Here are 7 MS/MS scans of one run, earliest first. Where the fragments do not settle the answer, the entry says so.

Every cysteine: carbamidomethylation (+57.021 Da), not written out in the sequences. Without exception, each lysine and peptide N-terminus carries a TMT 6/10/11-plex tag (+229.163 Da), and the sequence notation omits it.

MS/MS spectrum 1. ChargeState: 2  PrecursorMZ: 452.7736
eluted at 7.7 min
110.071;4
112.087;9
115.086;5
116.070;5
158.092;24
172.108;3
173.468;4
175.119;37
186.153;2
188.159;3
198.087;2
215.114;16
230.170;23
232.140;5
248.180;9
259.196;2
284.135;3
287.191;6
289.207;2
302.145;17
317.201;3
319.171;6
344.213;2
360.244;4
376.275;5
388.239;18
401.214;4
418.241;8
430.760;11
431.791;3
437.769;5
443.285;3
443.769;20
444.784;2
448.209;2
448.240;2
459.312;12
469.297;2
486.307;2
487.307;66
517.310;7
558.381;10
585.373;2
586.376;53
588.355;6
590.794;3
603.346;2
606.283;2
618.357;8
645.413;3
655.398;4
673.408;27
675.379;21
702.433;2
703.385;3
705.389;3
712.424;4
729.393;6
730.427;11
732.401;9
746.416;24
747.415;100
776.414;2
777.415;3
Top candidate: GTVVSGR 99%
What each peak is: 487.307 = b3; 586.376 = b4; 175.119 = y1; 673.408 = b5; 158.092 = y1-NH3; 230.170 = whole tag; 443.769 = prec-H2O++; 388.239 = b2; 302.145 = y3-NH3; 215.114 = y2-NH3; 459.312 = a3; 730.427 = b6; 558.381 = a4; 112.087 = imm(R-NH3); 618.357 = y6; 418.241 = y4; 517.310 = y5; 287.191 = b1; 319.171 = y3; 232.140 = y2; 360.244 = a2; 401.214 = y4-NH3; 655.398 = b5-H2O; 712.424 = b6-H2O; 645.413 = a5; 259.196 = a1; 469.297 = b3-H2O; 702.433 = a6

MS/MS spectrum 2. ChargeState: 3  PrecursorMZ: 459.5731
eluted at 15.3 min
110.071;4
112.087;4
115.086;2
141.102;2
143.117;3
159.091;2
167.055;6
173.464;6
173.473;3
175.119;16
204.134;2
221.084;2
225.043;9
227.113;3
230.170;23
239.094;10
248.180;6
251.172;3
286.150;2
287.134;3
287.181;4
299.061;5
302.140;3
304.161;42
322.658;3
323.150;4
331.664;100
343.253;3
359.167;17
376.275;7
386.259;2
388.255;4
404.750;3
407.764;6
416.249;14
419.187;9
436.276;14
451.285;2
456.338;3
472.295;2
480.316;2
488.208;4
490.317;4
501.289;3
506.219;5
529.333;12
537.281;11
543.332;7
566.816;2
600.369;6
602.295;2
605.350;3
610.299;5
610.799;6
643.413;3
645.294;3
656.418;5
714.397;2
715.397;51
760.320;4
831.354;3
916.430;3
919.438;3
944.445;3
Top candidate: WLADSRDER 99%
What each peak is: 331.664 = y5++; 715.397 = b4; 304.161 = y2; 230.170 = whole tag; 359.167 = DSR internal; 175.119 = y1; 416.249 = b1; 529.333 = b2; 537.281 = b7++; 419.187 = y3; 600.369 = b3; 388.255 = a1; 760.320 = y6-NH3; 112.087 = imm(R-NH3); 488.208 = SRDE internal; 323.150 = y5-NH3++; 645.294 = y5-NH3; 831.354 = y7-NH3; 322.658 = y5-H2O++; 944.445 = y8-NH3; 287.134 = y2-NH3; 159.091 = imm(W); 286.150 = y2-H2O

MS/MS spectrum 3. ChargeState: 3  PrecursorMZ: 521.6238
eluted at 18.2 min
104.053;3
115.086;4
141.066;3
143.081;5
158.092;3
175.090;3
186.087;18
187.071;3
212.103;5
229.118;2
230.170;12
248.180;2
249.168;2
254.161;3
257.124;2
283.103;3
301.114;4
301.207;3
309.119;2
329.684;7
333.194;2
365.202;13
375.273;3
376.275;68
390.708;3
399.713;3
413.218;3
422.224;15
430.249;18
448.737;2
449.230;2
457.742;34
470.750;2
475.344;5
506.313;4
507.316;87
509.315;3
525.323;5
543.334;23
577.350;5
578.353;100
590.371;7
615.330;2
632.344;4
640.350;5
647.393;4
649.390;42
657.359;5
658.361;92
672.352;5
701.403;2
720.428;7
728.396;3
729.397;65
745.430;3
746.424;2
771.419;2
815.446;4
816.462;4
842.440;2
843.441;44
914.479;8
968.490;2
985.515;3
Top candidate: AELDANAAAMK 99%
What each peak is: 578.353 = y3; 658.361 = b4; 507.316 = y2; 376.275 = y1; 729.397 = b5; 843.441 = b6; 649.390 = y4; 543.334 = b3; 430.249 = b2; 186.087 = AN internal; 230.170 = whole tag; 914.479 = b7; 720.428 = y5; 143.081 = AA internal; 640.350 = b4-H2O; 525.323 = b3-H2O; 115.086 = AA-CO internal; 815.446 = a6; 301.114 = DAN internal; 158.092 = AN-CO internal; 104.053 = imm(M); 301.207 = b1; 254.161 = y2++; 187.071 = DA internal; 985.515 = b8; 701.403 = a5; 257.124 = ANA internal; 968.490 = b8-NH3; 229.118 = LD internal

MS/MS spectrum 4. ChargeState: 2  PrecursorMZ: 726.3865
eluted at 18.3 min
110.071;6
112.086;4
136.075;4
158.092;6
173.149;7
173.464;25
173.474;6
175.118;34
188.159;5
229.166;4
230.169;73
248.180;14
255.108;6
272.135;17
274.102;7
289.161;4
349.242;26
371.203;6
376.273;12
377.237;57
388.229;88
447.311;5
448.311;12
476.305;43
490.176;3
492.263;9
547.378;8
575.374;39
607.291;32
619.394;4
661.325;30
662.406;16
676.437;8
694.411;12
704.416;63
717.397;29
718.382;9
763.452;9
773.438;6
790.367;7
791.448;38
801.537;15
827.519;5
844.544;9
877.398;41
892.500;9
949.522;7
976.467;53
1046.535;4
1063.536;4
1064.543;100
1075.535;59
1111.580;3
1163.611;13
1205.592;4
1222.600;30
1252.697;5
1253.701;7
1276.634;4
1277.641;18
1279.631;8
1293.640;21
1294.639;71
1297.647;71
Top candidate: FVVSETGDVNR 99%
What each peak is: 1064.543 = b8; 388.229 = y3; 230.169 = whole tag; 1075.535 = y10; 377.237 = b1; 976.467 = y9; 476.305 = b2; 877.398 = y8; 575.374 = b3; 791.448 = b5; 175.118 = y1; 661.325 = y6; 349.242 = a1; 272.135 = y2-NH3; 662.406 = b4; 1163.611 = b9; 448.311 = a2; 763.452 = a5; 892.500 = b6; 547.378 = a3; 790.367 = y7; 274.102 = TGD internal; 949.522 = b7; 773.438 = b5-H2O; 158.092 = y1-NH3; 371.203 = y3-NH3; 289.161 = y2; 112.086 = imm(R-NH3); 1046.535 = b8-H2O

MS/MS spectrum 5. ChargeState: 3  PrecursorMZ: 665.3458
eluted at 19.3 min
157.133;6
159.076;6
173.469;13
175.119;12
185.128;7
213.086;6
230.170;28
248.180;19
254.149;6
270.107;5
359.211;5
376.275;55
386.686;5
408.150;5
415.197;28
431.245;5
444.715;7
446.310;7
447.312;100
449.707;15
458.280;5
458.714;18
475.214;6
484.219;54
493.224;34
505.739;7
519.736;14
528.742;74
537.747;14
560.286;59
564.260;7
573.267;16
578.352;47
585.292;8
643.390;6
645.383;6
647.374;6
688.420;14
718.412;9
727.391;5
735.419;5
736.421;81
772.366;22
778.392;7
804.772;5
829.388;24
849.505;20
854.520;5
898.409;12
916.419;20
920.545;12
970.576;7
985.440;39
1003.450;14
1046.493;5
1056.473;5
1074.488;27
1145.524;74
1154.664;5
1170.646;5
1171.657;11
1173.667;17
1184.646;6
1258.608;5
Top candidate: SNEPDGSSAALASMAK 99%
What each peak is: 447.312 = y2; 736.421 = y5; 1145.524 = b10; 560.286 = b3; 376.275 = y1; 578.352 = y3; 985.440 = b8-H2O; 230.170 = whole tag; 1074.488 = b9; 829.388 = b6; 772.366 = b5; 849.505 = y6; 916.419 = b7; 1003.450 = b8; 898.409 = b7-H2O; 920.545 = y7; 718.412 = y5-H2O; 185.128 = AL internal; 647.374 = y4-H2O; 159.076 = SA internal; 213.086 = PD internal; 157.133 = AL-CO internal; 270.107 = PDG internal; 1056.473 = b9-H2O; 431.245 = b2; 1046.493 = a9; 1258.608 = b11

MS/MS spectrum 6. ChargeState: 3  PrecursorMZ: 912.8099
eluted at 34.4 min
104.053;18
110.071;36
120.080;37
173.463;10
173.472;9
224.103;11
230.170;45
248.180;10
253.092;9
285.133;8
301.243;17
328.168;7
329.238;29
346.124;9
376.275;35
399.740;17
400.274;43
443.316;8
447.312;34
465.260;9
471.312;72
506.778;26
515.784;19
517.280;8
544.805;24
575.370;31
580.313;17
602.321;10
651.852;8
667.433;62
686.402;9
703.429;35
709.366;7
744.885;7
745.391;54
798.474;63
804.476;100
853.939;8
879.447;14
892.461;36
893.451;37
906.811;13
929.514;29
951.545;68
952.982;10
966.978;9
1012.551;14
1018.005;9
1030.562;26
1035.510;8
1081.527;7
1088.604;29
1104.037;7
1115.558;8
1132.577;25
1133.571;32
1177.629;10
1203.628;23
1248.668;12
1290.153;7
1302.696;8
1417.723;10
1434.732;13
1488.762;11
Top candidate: VAAPVMMTFAADVDHFTQQAK 99%
What each peak is: 804.476 = y5; 471.312 = b3; 951.545 = y6; 798.474 = b6; 667.433 = b5; 230.170 = whole tag; 400.274 = b2; 120.080 = imm(F); 893.451 = b15++; 110.071 = imm(H); 703.429 = y4; 376.275 = y1; 447.312 = y2; 1133.571 = y18++; 575.370 = y3; 929.514 = b7; 329.238 = b1; 1088.604 = y7; 1030.562 = b8; 544.805 = y7++; 1203.628 = y8; 104.053 = imm(M); 301.243 = a1; 1012.551 = b8-H2O; 1434.732 = b12; 906.811 = prec-H2O+++; 1248.668 = b10; 1488.762 = y11; 1417.723 = y10; 602.321 = y8++; 1177.629 = b9; 253.092 = DH internal; 686.402 = y4-NH3; 966.978 = b16++; 285.133 = HF internal; 443.316 = a3; 1302.696 = y9; 853.939 = y13++; 651.852 = y9++; 1035.510 = y16++; 709.366 = y10++; 1081.527 = b18++; 744.885 = y11++; 328.168 = PVM internal

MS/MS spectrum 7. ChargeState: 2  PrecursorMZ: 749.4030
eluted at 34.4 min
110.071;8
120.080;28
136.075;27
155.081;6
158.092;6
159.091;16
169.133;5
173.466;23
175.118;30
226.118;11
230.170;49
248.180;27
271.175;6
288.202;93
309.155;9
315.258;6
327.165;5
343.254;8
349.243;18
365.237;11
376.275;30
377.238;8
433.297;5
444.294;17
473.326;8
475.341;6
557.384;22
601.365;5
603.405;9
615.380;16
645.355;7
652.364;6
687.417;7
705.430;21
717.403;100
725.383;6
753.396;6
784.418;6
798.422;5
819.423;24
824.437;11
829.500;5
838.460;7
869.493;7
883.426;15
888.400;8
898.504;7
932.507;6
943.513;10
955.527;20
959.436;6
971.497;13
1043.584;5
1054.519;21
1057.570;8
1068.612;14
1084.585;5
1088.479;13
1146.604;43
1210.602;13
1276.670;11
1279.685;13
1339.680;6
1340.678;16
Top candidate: FM(+15.99)LMDIVDLR 60%; else FMLM(+15.99)DIVDLR 30%
These differ only in where the modification sits.
What each peak is under the best match: 717.403 = prec-CH4SO++; 288.202 = y2; 230.170 = whole tag; 1146.604 = b8-CH4SO; 175.118 = y1; 120.080 = imm(F); 819.423 = b5-CH4SO; 349.243 = a1; 615.380 = y5; 883.426 = b5; 1210.602 = b8; 1057.570 = y9-CH4SO; 377.238 = b1; 932.507 = b6-CH4SO; 158.092 = y1-NH3; 271.175 = y2-NH3

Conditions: Organism(s): Thermochaetoides thermophila. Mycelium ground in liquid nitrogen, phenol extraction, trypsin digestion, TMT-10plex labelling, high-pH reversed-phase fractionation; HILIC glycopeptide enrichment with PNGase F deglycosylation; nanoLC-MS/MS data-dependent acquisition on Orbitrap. Experimental condition: strain: CGMCC 3.17990; material: mycelium; medium: CCM medium; time: 3 days growth; temperature: 30, 50 and 55 °C mixed in one TMT set; fraction: 13. Protease for the digest: trypsin. The peptide ions were fragmented by HCD; the mass spectrometer was Q Exactive Plus.